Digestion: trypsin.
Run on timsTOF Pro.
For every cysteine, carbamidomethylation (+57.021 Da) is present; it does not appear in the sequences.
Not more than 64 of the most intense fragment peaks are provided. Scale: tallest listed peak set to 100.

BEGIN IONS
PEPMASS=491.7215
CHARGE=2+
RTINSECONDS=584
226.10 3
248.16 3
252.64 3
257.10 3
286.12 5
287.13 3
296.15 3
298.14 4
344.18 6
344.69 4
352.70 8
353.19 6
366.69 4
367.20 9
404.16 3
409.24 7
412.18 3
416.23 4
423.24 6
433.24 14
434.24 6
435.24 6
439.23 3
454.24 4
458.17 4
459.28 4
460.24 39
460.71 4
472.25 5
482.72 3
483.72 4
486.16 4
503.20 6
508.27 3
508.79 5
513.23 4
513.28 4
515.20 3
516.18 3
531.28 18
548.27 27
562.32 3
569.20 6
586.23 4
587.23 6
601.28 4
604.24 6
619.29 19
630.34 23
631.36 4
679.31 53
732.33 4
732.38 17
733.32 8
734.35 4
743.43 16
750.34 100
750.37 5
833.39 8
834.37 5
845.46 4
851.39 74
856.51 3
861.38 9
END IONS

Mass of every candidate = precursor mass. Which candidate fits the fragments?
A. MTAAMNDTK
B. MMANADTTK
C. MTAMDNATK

C

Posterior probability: 99%
Peak annotations: 750.34 is y7, 851.39 is y8, 679.31 is y6, 548.27 is y5, 433.24 is y4, 733.32 is y7-NH3, 833.39 is y8-H2O, 834.37 is y8-NH3, 286.12 is b3-H2O, 732.33 is y7-H2O, 248.16 is y2, 482.72 is precursor-H2O^2